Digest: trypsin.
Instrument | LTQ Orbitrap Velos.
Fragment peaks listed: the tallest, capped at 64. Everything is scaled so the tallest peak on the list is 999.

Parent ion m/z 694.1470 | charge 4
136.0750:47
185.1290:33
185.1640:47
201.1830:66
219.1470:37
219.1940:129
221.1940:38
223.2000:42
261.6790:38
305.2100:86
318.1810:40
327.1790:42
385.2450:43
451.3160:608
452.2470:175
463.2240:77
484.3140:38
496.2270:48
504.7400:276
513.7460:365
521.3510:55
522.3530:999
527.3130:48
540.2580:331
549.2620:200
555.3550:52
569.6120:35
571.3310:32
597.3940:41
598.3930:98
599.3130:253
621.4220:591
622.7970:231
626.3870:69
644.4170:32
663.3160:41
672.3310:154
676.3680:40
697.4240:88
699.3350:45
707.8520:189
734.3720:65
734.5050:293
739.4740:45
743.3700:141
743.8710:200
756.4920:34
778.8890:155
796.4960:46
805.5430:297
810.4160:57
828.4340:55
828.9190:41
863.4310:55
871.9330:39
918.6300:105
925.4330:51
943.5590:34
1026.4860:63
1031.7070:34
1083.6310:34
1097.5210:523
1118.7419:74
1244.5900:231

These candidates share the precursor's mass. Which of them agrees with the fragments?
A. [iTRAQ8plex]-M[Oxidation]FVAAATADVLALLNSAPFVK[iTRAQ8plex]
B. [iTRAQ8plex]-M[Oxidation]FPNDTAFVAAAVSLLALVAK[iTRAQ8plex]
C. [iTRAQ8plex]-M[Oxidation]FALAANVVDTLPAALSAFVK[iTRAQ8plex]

Option B, [iTRAQ8plex]-M[Oxidation]FPNDTAFVAAAVSLLALVAK[iTRAQ8plex]. The b and y ion matches total 3 for A, 16 for B and 3 for C.

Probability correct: 0.99
Peak annotations: 451.3160 (y1 +K[iTRAQ8plex]) | 522.3530 (y2 +A) | 261.6790 (y2^2) | 621.4220 (y3 +V) | 734.5050 (y4 +L) | 805.5430 (y5 +A) | 918.6300 (y6 +L) | 1031.7070 (y7 +L) | 1118.7419 (y8 +S) | 452.2470 (b1 +[iTRAQ8plex]-M[Oxidation]) | 599.3130 (b2 +F) | 810.4160 (b4 +PN) | 925.4330 (b5 +D) | 1026.4860 (b6 +T) | 1097.5210 (b7 +A) | 1244.5900 (b8 +F) | 756.4920 (y13-H2O^2) | 185.1290 (int. LA) | 318.1810 (int. AFV) | 385.2450 (int. SLLA) | 305.2100 (cleaved tag)